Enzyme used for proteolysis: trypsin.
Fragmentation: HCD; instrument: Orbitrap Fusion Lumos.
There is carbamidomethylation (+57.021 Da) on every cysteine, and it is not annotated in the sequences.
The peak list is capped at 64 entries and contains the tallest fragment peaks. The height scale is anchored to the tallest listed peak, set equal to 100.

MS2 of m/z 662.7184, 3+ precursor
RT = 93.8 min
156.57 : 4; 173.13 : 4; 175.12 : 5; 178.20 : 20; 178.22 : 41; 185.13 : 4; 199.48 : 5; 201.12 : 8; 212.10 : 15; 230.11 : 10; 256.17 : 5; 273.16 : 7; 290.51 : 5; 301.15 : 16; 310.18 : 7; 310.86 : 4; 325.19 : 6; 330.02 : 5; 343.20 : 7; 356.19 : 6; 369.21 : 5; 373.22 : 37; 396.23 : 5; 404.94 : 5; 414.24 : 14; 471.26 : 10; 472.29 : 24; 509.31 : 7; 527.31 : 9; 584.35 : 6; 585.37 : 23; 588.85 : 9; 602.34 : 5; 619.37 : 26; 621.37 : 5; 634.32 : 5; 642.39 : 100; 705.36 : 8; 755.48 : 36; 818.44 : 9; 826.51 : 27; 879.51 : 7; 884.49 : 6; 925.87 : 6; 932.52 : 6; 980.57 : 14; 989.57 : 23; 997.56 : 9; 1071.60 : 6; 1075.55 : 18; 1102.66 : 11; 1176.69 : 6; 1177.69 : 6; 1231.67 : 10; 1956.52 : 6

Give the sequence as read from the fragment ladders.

Precursor at m/z 662.7184 and 3+, hence neutral mass 1985.133 Da.

From the C-terminus, the y series, with water plus one proton (19.018) as its origin:
y1 175.12: +156.10 = R
y3 373.22: +198.10 = a gap, perhaps P + T
y4 472.29: +99.07 = V
y5 585.37: +113.08 = L/I
y6 642.39: +57.02 = G
y7 755.48: +113.09 = L/I
y8 826.51: +71.03 = A
y9 989.57: +163.06 = Y
y10 1102.66: +113.09 = L/I
From the end of the y ladder to the whole peptide (MH+): 883.48 = a gap (residues unknown)

In the b series, reading runs from the N-terminus and begins at a proton (1.007):
b 230.11: +229.10 = a gap, perhaps Q + T
b 301.15: +71.04 = A
b 414.24: +113.09 = L/I
b 527.31: +113.07 = L/I
b 884.49: +357.18 = a gap (residues unknown)
b 997.56: +113.07 = L/I
b 1231.67: +234.11 = a gap, perhaps A + Y, or F + S, or H + P

These singly charged ions give only part of the sequence: (229.10 Da)ALL(357.18 Da)LYALGLV(198.10 Da)R. Read L as L or I.

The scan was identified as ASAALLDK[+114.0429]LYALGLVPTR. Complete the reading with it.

ASA accounts for the 229.10 gap (calc. 229.106).
DK[+114.0429] accounts for the 357.18 gap (calc. 357.165).
PT accounts for the 198.10 gap (calc. 198.100).
Its calculated mass is 1985.131 Da, and the precursor gives 1985.133.

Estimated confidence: 0.99
What each peak is: 175.12 [y1]; 373.22 [y3]; 472.29 [y4]; 585.37 [y5]; 642.39 [y6]; 755.48 [y7]; 826.51 [y8]; 989.57 [y9]; 1102.66 [y10]; 230.11 [b3]; 301.15 [b4]; 414.24 [b5]; 527.31 [b6]; 884.49 [b8]; 997.56 [b9]; 1231.67 [b11]; 356.19 [y3-NH3]; 212.10 [b3-H2O]; 396.23 [b5-H2O]; 509.31 [b6-H2O]; 273.16 [a4]; 185.13 [int. AL]; 256.17 [int. AAL]; 343.20 [int. SAAL]; 471.26 [int. LDK[+114.0429]]; 634.32 [int. DK[+114.0429]LY]